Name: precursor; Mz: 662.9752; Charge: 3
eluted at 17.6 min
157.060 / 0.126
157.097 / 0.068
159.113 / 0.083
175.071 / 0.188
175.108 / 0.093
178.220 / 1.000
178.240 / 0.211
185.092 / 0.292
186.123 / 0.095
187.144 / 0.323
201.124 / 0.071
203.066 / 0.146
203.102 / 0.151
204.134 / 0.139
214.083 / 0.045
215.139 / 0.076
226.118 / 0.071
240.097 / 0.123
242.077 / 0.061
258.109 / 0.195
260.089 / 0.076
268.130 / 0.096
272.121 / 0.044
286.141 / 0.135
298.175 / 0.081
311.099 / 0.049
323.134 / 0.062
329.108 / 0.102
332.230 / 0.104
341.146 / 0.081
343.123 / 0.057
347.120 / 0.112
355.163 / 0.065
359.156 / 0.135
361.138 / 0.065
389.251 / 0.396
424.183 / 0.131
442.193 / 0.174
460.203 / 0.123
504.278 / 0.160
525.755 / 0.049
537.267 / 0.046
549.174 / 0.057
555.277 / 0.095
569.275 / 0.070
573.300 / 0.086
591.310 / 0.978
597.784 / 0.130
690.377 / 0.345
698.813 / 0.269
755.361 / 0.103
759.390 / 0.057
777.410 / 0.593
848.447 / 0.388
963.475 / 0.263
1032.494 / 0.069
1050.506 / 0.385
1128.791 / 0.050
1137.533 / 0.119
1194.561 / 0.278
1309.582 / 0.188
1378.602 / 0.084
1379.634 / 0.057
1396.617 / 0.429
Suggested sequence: SSTTTISDGSSDASVSDGKK(cam)
Est. probability: 0.70
Runners-up: none
Measured neutral mass: 1985.904 Da
Marked peaks: 157.060 [b2-18]; 175.071 [b2]; 175.108 [internal-TT-28]; 185.092 [internal-TT-18]; 186.123 [y1-18]; 187.144 [internal-TI-28]; 201.124 [internal-IS]; 203.066 [internal-SD]; 203.102 [internal-TT]; 204.134 [y1]; 215.139 [internal-TI]; 242.077 [internal-SDG-18]; 258.109 [b3-18]; 260.089 [internal-SDG]; 332.230 [y2]; 347.120 [internal-SDGS]; 359.156 [b4-18]; 361.138 [internal-SSDA]; 389.251 [y3]; 460.203 [b5-18]; 504.278 [y4]; 525.755 [y10^2]; 569.275 [y11^2]; 573.300 [y5-18]; 597.784 [y12^2]; 690.377 [y6]; 698.813 [y14^2]; 755.361 [y15^2]; 777.410 [y7]; 848.447 [y8]; 963.475 [y9]; 1032.494 [y10-18]; 1050.506 [y10]; 1137.533 [y11]; 1194.561 [y12]; 1309.582 [y13]; 1378.602 [b15-18]; 1396.617 [b15]

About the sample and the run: The specimen is from Arabidopsis thaliana. Sample conditions: strain: Col-0; method: IP-MS, 140 min gradient, Orbitrap. Proteins were proteolysed with trypsin. Fragmentation method: HCD.